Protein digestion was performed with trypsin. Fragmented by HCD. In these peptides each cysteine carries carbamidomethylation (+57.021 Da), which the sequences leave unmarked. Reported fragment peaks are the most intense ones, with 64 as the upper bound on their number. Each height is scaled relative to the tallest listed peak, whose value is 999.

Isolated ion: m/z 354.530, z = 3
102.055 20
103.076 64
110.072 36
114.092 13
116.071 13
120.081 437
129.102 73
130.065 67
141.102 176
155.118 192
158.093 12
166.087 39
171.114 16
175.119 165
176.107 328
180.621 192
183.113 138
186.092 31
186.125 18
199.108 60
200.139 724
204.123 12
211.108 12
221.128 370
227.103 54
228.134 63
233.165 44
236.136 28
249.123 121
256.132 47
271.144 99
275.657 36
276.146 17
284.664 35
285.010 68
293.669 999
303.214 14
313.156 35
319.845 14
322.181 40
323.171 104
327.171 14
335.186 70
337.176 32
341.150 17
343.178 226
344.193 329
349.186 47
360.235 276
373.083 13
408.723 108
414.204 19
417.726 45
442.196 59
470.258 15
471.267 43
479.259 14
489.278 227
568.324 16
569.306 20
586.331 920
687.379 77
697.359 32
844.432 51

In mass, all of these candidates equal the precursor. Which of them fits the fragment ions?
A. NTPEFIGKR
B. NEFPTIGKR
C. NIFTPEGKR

Choose C, NIFTPEGKR. Tally of matched b and y ions: 6 for A, 4 for B and 11 for C.

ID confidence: 0.99
What each peak is:
ion	m/z
y1	175.12
y2	303.21
y3	360.24
y3²⁺	180.62
y4	489.28
y5	586.33
y5²⁺	293.67
y6	687.38
y6²⁺	344.19
y7²⁺	417.73
b2	228.13
y1-NH3	158.09
y4-H2O	471.27
y4-H2O²⁺	236.14
y5-H2O	568.32
y5-NH3	569.31
y5-H2O²⁺	284.66
y6-H2O²⁺	335.19
y7-H2O²⁺	408.72
b2-NH3	211.11
a2	200.14
internal-TP-CO	171.11
internal-GK	186.13
internal-TP	199.11
internal-FT-CO	221.13
internal-PE	227.10
internal-FT	249.12
immonium E	102.06
immonium F	120.08